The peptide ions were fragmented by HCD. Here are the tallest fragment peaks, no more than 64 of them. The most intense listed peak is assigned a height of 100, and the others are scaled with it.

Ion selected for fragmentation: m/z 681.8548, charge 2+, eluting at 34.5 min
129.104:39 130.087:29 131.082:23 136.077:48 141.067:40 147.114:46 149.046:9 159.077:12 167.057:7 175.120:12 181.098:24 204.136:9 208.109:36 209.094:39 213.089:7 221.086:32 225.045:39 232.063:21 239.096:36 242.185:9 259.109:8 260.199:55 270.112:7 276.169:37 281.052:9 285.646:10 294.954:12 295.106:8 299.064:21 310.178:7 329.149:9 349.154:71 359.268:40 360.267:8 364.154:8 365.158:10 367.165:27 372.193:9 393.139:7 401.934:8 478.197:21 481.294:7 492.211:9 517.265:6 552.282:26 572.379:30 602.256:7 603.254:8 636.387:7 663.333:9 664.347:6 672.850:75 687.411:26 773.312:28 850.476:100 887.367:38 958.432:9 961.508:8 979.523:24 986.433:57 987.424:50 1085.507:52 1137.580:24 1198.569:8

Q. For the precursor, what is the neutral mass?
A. 1361.695 Da, obtained as 2 × (m/z − 1.00728).

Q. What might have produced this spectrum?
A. QPGTEYDNVVLK
Confidence in the match: 99%

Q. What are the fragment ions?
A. 850.476 (y(7)); 672.850 (prec-H2O++); 986.433 (b(9)-H2O); 260.199 (y(2)); 1085.507 (b(10)-H2O); 987.424 (b(9)-NH3); 136.077 (imm. Y); 147.114 (y(1)); 141.067 (internal GT-H2O); 359.268 (y(3)); 209.094 (b(2)-NH3); 129.104 (y(1)-H2O); 887.367 (b(8)-H2O); 208.109 (b(2)-H2O); 572.379 (y(5)); 130.087 (y(1)-NH3); 773.312 (b(7)-H2O); 367.165 (b(4)-NH3); 687.411 (y(6)); 979.523 (y(8)); 1137.580 (y(10)); 131.082 (internal GT-CO); 159.077 (internal GT); 492.211 (internal YDNV); 329.149 (internal DNV); 1198.569 (b(11)-H2O); 961.508 (y(8)-H2O)

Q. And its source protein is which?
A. Docking protein 2 (DOK2, O60496), residues 397 to 408.

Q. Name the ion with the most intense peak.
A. That's y(7) at m/z 850.476, in other words the last 7 residues (YDNVVLK), charge 1+.